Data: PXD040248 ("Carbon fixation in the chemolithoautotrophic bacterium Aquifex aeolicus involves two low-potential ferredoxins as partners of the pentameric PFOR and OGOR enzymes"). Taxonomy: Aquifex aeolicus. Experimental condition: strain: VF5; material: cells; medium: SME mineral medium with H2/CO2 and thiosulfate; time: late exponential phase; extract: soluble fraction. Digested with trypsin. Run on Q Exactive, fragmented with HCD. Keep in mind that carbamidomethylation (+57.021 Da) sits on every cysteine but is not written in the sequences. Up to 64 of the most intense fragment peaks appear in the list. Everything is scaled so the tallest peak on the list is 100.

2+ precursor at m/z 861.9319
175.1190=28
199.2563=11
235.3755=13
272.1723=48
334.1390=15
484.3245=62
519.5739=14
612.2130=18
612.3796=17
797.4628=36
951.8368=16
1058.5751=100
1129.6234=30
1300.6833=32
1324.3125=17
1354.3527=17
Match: YSTAGNAGGFNAQPLVR (fairly confident, 90%)
Mods: none; Elemental formula: C75H115N23O24; Calculated mass: 1721.8485 Da; Explained intensity: 61%; Bond coverage: 6 of 16; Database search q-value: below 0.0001; Protein: Amidophosphoribosyltransferase (purF, O67236); Location: 74-90; Neutral mass: 1721.849 Da; Order not shown by the fragments: Y1-A4, G5-A7, G8-F10, N11-A12, P14-V16
Matched peaks:
m/z 175.1190: y1
m/z 334.1390: b3-H2O
m/z 484.3245: y4
m/z 612.3796: y5
m/z 797.4628: y7
m/z 1058.5751: y10
m/z 1300.6833: y13